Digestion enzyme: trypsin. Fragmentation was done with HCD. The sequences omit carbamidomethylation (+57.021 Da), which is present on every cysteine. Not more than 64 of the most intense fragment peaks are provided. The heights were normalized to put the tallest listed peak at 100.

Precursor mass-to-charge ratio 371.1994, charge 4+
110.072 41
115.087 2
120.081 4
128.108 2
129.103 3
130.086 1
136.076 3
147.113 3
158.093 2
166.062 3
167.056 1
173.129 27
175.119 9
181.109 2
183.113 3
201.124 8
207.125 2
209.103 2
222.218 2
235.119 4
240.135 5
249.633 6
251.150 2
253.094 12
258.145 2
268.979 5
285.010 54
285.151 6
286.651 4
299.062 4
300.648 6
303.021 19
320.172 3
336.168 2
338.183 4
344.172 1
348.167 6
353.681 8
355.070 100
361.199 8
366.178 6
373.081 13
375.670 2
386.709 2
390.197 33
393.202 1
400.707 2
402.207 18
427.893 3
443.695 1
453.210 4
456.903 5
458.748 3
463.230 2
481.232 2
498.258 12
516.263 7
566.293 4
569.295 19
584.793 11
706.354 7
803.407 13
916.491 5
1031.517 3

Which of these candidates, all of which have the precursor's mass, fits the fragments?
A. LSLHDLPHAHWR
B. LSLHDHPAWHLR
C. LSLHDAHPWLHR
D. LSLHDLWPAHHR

A, sequence LSLHDLPHAHWR. Ion types: b and y; matched: 20 for A, 13 for B, 11 for C and 13 for D.

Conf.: 99%
Ions assigned: 110.07: imm(H) | 158.09: y1-NH3 | 173.13: a2 | 175.12: y1 | 181.11: int(HA-CO) | 183.11: b2-H2O | 201.12: b2 | 207.13: int(PH-CO) | 209.10: int(HA) | 235.12: int(PH) | 249.63: y3++ | 251.15: int(LH) | 253.09: int(HD) | 285.15: y4++ | 320.17: int(SLH-H2O) | 338.18: int(SLH) | 344.17: y2-NH3 | 353.68: y5++ | 361.20: y2 | 366.18: int(LHD) | 390.20: y9+++ | 402.21: y6++ | 427.89: y10+++ | 453.21: int(SLHD) | 456.90: y11+++ | 458.75: y7++ | 463.23: int(HDLP) | 481.23: y3-NH3 | 498.26: y3 | 516.26: y8++ | 566.29: b5 | 569.30: y4 | 584.79: y9++ | 706.35: y5 | 803.41: y6 | 916.49: y7 | 1031.52: y8